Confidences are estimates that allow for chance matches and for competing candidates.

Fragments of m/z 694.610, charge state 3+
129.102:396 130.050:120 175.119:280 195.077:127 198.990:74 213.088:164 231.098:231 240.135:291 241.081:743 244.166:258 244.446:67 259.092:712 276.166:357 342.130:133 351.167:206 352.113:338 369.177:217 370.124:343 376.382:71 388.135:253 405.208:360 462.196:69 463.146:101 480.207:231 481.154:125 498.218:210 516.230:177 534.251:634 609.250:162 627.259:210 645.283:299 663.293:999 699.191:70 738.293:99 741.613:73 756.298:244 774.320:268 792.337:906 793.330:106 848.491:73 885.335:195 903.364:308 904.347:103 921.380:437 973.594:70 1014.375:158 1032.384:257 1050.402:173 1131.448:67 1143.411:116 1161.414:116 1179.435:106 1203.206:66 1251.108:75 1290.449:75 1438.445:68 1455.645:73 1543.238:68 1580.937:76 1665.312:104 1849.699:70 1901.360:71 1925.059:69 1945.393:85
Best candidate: EKEEEEEEEEEEEETR
Estimated confidence: confident, 99%
Modified residues: none; Cleavages seen: 10 of 15; Species: Homo sapiens
Identified fragments: [(663.293, "y5"), (792.337, "y6"), (241.081, "internal EE-H2O"), (259.092, "internal EE"), (534.251, "y4"), (921.380, "y7"), (405.208, "y3"), (276.166, "y2"), (370.124, "internal EEE-H2O"), (903.364, "b7"), (240.135, "b2-H2O"), (175.119, "y1"), (774.320, "b6"), (388.135, "internal EEE"), (756.298, "b6-H2O"), (231.098, "internal ET"), (369.177, "b3-H2O"), (498.218, "b4-H2O"), (627.259, "b5-H2O"), (516.230, "b4"), (213.088, "internal ET-H2O"), (904.347, "y7-NH3")]

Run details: The analysed material came from Homo sapiens. Recorded for this sample: clinical group: histologically normal; time: adult; material: ovary; extract: basic reversed-phase peptide fractionation; method: basic reversed-phase fractionation, LTQ Orbitrap Elite; fraction: 07. Digestion enzyme: trypsin. Method used for fragmentation: HCD.